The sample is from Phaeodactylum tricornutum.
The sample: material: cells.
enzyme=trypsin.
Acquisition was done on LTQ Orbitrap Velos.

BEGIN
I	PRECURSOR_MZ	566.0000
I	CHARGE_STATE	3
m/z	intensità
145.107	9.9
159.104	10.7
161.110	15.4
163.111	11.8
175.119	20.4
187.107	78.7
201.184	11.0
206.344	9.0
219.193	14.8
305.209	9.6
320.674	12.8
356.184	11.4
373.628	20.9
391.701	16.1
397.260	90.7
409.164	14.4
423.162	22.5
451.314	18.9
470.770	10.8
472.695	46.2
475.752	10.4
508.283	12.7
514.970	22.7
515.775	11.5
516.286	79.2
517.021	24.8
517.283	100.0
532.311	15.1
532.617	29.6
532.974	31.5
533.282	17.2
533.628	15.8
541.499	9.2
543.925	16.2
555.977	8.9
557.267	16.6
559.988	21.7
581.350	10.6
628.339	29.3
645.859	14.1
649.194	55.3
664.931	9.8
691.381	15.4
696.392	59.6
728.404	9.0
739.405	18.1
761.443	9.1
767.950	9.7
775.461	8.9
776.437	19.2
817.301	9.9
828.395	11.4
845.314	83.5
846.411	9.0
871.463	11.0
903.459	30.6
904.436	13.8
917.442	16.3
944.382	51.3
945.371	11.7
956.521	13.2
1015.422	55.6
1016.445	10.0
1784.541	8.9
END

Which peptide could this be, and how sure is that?
(itraq8)-TEGVPDSVK(itraq8)R (very likely)

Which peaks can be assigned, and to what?
175.119: y1+; 397.260: y4++; 581.350: y8++; 645.859: y9++; 691.381: b4+; 903.459: b6+; 761.443: b9++; 517.283: b2-H2O+; 559.988: prec-H2O+++; 305.209: cleaved tag

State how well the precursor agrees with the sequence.
Error in ppm: +0.3 (calculated m/z 565.9998).

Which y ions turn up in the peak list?
y1, y4, y8 and y9.

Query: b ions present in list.
b4, b6 and b9.